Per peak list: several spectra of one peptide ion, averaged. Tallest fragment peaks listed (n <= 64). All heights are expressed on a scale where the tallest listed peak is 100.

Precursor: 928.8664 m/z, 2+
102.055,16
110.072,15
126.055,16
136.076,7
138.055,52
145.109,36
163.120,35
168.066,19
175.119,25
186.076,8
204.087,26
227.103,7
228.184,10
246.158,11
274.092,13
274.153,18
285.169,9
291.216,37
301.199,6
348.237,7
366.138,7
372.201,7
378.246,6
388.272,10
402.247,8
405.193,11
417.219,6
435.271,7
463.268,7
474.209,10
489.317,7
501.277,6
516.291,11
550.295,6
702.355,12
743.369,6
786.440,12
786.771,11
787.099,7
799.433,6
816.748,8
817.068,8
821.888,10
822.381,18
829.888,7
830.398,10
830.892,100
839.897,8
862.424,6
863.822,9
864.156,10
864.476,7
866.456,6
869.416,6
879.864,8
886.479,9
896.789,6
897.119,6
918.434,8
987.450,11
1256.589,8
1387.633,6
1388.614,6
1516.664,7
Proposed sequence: (+144.10)-EMS(+79.97)SLS(+79.97)SEGEVQNR
Estimated probability: 60%
Next best: (+144.10)-EMSS(+79.97)LS(+79.97)SEGEVQNR 20%; (+144.10)-EMS(+79.97)S(+79.97)LSSEGEVQNR 15%
Taxon: Mus musculus
Peak annotations (top candidate): y1 = 175.119; y3 = 417.219; y4 = 516.291; y6 = 702.355; y8 = 918.434; b1 = 274.153; b2 = 405.193; y9-H3PO4 = 987.450; a1 = 246.158; immonium E = 102.055; whole tag = 145.109

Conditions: Taxon: Mus musculus. These are HCD spectra.